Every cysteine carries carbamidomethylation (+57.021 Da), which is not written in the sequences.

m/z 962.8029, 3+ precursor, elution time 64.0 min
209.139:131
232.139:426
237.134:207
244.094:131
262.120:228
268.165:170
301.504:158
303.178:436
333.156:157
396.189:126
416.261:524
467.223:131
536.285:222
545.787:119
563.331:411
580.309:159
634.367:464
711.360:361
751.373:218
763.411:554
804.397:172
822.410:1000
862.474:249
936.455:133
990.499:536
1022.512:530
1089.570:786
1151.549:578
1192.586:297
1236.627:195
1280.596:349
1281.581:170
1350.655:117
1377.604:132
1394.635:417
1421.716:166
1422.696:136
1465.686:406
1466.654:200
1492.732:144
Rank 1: HVGELGGTAPAVFNAANEECVEAFLAGR - near certain
Modifications: only the fixed ones | Chemical formula: C125H192N36O41S | Error: +3.5 ppm | Intensity explained: 84% | Cleavages seen: 19 of 27 | Order taken from the database: H1-V2, G3-L5, G6-T8, P10-A11, N14-A15, G27-R28
Assigned peaks:
b9: 822.410
b12: 1089.570
y10: 1151.549
y7: 763.411
b11: 990.499
y9: 1022.512
y4: 416.261
y6: 634.367
y3: 303.178
y2: 232.139
y12: 1394.635
y5: 563.331
y13: 1465.686
b15++: 711.360
y11: 1280.596
y8: 862.474
internal FN: 262.120
b5: 536.285
b8: 751.373
b2: 237.134
b13: 1236.627
b9-H2O: 804.397
internal PAV: 268.165
b15: 1421.716
internal FNA: 333.156
y12-NH3: 1377.604
a2: 209.139
internal NE: 244.094

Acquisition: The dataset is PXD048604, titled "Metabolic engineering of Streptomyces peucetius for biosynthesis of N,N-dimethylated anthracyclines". The sample derives from Streptomyces peucetius subsp. caesius. Proteolysis was carried out with trypsin. Run on Q Exactive HF, fragmented with HCD.